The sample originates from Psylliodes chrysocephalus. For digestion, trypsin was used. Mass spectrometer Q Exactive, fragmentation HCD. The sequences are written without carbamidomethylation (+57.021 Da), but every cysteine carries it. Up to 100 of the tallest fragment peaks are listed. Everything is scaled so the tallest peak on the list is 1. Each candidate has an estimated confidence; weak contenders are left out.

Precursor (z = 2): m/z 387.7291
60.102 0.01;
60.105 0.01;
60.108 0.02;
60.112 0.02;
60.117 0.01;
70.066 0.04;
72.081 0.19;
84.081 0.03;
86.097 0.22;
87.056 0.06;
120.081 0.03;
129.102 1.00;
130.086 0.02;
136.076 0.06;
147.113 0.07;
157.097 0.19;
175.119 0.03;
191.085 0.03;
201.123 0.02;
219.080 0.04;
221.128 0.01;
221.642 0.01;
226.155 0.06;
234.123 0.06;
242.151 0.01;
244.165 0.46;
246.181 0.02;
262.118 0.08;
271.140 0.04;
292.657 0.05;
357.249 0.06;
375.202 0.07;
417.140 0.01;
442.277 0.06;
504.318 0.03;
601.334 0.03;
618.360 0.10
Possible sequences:
* GVNFLPK 0.99
Mods: none | Elemental formula: C37H59N9O9 | Error: +0.1 ppm | Matched intensity: 87% | Bond coverage: 5 of 6 | Source protein: thioredoxin-disulfide reductase (NADPH) (PSYICH_LOCUS8574, A0A9P0GGZ1) | Location: 290-296 | Organism: Psylliodes chrysocephalus | Observed mass: 773.444 Da
Fragment ions:
- Imm-P, 70.07
- Imm-V, 72.08
- Imm-K-17, 84.08
- Imm-L/I, 86.10
- Imm-N, 87.06
- Imm-F, 120.08
- a2, 129.10
- y1-17, 130.09
- y1, 147.11
- b2, 157.10
- y2-18, 226.16
- internal NF-28, 234.12
- y2, 244.17
- internal NF, 262.12
- b3, 271.14
- y3, 357.25
- internal NFL, 375.20
- y4, 504.32
- y5-17, 601.33
- y5, 618.36